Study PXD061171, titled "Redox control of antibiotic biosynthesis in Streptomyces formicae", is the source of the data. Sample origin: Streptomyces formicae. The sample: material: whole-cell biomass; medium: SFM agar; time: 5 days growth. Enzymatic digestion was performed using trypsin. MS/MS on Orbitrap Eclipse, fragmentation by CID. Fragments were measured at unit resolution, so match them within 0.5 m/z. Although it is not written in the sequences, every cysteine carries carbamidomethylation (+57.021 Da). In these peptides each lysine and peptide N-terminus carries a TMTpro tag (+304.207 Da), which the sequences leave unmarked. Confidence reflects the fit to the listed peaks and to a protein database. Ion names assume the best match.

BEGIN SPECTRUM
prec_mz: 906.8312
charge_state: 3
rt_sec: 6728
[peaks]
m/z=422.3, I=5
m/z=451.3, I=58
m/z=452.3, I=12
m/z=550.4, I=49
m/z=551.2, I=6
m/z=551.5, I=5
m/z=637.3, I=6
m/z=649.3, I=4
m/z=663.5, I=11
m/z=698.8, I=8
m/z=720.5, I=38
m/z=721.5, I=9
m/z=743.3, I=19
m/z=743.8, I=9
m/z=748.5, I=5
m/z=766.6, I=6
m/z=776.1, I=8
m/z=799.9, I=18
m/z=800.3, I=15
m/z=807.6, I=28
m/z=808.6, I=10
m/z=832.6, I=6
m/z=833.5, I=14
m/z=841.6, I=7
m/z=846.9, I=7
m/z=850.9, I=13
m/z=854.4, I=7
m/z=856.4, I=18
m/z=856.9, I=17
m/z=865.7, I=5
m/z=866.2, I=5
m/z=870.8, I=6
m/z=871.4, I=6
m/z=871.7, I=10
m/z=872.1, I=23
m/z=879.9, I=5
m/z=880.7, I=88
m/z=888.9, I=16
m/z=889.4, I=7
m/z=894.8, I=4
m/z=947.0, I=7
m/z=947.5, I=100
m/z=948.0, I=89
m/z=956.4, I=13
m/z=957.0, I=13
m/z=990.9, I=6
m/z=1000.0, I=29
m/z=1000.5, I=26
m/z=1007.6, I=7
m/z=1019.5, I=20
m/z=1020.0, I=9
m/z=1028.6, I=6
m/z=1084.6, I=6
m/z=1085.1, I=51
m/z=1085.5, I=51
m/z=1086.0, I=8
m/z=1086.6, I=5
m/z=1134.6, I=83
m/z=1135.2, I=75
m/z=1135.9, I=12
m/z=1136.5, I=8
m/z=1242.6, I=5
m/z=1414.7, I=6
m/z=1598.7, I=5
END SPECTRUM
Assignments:
451.3	y_1+ +K
550.4	y_2+ +V
663.5	y_3+ +L
720.5	y_4+ +G
807.6	y_5+ +S
1007.6	y_7+ +TV
948.0	y_15++
1414.7	b_9+
743.3	b_10++ +A
1598.7	b_11+ +L
799.9	b_11++
856.4	b_12++ +L
956.4	b_14++ +TV
1000.0	b_15++ +S
1028.6	b_16++ +G
1085.1	b_17++ +L
698.8	b_9-H2O++
1019.5	b_16-H2O++
721.5	y_4+ isotope
808.6	y_5+ isotope
Peptide matches: {"FEEDEMETVALLTVSGLVK": "99%"}
Elemental formula: C109[13C]14H202N22[15N]4O39S
Calculated mass: 2717.4694 Da
Cleavages seen: 10 of 18
Protein: Carrier domain-containing protein (KY5_6716, A0A291QJT8)
Residues: 56-74
Taxon: Streptomyces formicae
Measured neutral mass: 2717.472 Da
Stretches of unproven order: F1-D4, E5-V9, T13-V14